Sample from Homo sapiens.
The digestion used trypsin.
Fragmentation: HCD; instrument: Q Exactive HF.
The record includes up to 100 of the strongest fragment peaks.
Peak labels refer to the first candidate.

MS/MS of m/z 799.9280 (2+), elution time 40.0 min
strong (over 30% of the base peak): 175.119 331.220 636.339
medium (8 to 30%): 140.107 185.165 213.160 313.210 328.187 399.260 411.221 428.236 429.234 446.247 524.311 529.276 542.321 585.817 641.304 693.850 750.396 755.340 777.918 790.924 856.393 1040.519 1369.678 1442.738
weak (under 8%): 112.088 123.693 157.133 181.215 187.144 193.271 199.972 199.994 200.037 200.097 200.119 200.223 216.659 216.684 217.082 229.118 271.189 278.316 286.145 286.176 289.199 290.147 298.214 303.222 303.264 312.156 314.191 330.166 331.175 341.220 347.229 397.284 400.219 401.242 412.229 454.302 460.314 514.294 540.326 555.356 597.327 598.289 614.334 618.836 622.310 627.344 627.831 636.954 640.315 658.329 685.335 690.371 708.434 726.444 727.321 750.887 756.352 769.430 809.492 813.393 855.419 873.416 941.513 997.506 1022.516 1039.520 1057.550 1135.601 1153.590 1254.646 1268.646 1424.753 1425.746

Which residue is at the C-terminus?
R, that is, arginine.

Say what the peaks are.
| m/z | ion |
|---|---|
| 636.339 | y10^2 |
| 331.220 | y2 |
| 175.119 | y1 |
| 429.234 | b4 |
| 446.247 | y3 |
| 185.165 | a2 |
| 856.393 | y7-17 |
| 1040.519 | y8-17 |
| 790.924 | precursor-18^2 |
| 213.160 | b2 |
| 411.221 | b4-18 |
| 693.850 | y11^2 |
| 313.210 | y2-18 |
| 641.304 | y5-17 |
| 755.340 | y6-17 |
| 328.187 | b3 |
| 428.236 | y3-18 |
| 542.321 | b5 |
| 1369.678 | y11-17 |
| 585.817 | y9^2 |
| 529.276 | y8^2 |
| 750.396 | y12^2 |
| 399.260 | int(TIK(+56.03)) |
| 524.311 | b5-18 |
| 1153.590 | b10 |
| 658.329 | y5 |
| 726.444 | b6 |
| 1254.646 | y10-17 |
| 400.219 | int(K(+56.03)TN) |
| 217.082 | int(DT) |
| 312.156 | int(IDT-18) |
| 314.191 | y2-17 |
| 330.166 | int(IDT) |
| 1057.550 | y8 |
| 1425.746 | b12 iso1 |
| 298.214 | int(IK(+56.03)) |
| 708.434 | b6-18 |
| 685.335 | y11-17^2 |
| 1424.753 | b12 |
| 627.831 | y10-17^2 |
| 855.419 | y7-18 |
| 640.315 | y5-18 |
| 627.344 | y10-18^2 |
| 112.088 | Imm-R-17 |
| 873.416 | y7 |
| 1039.520 | y8-18 |
| 229.118 | int(ID) |
| 1268.646 | b11 |
| 1135.601 | b10-18 |
| 809.492 | b7-18 |
| 401.242 | a4 |
| 286.176 | int(K(+56.03)T) |

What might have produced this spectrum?
VIDTIK(+56.03)TNPDDRR
P(correct): 0.90